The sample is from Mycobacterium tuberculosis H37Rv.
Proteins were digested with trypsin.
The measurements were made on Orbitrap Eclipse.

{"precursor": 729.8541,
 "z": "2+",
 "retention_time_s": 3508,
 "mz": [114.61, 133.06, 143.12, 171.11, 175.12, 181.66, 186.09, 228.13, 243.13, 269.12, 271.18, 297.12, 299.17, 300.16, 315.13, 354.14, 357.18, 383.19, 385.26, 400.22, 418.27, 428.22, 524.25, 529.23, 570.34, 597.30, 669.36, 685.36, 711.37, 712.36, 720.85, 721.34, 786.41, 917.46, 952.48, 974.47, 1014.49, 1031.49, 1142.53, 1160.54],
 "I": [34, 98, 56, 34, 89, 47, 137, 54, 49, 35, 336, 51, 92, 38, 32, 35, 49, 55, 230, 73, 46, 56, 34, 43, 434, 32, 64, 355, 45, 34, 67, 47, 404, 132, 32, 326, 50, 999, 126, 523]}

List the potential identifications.
AGGLEGGMTN[Deamidated]GQPLR
Estimated confidence: 99%

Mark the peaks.
143.12 GL-CO internal, 171.11 GL internal, 175.12 y1, 186.09 b3, 228.13 GGL internal, 243.13 LE internal, 271.18 y2-NH3, 299.17 b4, 300.16 GLE internal, 357.18 GGLE internal, 385.26 y3, 400.22 a5, 428.22 b5, 524.25 b7-H2O, 570.34 y5, 685.36 y6, 720.85 precursor-H2O++, 721.34 precursor-NH3++, 786.41 y7, 917.46 y8, 974.47 y9, 1031.49 y10, 1142.53 y11-H2O, 1160.54 y11